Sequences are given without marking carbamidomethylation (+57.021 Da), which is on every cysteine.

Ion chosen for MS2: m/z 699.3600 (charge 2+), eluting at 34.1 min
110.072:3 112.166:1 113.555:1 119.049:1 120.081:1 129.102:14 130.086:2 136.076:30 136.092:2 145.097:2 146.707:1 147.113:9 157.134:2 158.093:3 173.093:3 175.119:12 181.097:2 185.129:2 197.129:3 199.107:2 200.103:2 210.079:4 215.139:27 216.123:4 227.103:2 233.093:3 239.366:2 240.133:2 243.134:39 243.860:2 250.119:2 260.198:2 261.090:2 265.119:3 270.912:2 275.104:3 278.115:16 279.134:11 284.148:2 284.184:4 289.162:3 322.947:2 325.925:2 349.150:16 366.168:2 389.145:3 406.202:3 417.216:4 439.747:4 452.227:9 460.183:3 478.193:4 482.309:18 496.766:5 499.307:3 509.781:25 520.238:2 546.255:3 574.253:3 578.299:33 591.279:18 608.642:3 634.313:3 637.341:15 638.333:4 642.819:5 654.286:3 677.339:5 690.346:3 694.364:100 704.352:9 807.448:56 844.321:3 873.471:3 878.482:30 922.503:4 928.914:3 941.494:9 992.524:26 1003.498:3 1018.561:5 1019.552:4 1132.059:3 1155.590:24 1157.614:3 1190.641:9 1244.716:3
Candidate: LEYNAIGGKYNR [90%]
Molecular formula: C62H96N18O19 | Theoretical neutral mass: 1396.7099 Da | Error: -3.2 ppm | Matched intensity: 69% | Bond coverage: 10 of 11 | From protein: Farnesyl pyrophosphate synthase (FDPS, P14324) | Taxon: Homo sapiens
Fragment ions: 136.076 [Imm-Y], 157.134 [internal AI-CO], 158.093 [y1-NH3], 175.119 [y1], 185.129 [internal AI], 215.139 [a2], 243.134 [b2], 250.119 [internal YN-CO], 278.115 [internal YN], 289.162 [y2], 349.150 [internal YNA], 406.202 [b3], 439.747 [y8²⁺], 452.227 [y3], 478.193 [internal EYNA], 496.766 [y9²⁺], 520.238 [b4], 574.253 [b5-NH3], 578.299 [y10²⁺], 591.279 [b5], 634.313 [y11-NH3²⁺], 637.341 [y5], 642.819 [y11²⁺], 677.339 [y6-NH3], 694.364 [y6], 704.352 [b6], 807.448 [y7], 878.482 [y8], 992.524 [y9], 1155.590 [y10]

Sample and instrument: The sample originates from Homo sapiens. Note that fragmentation was by HCD.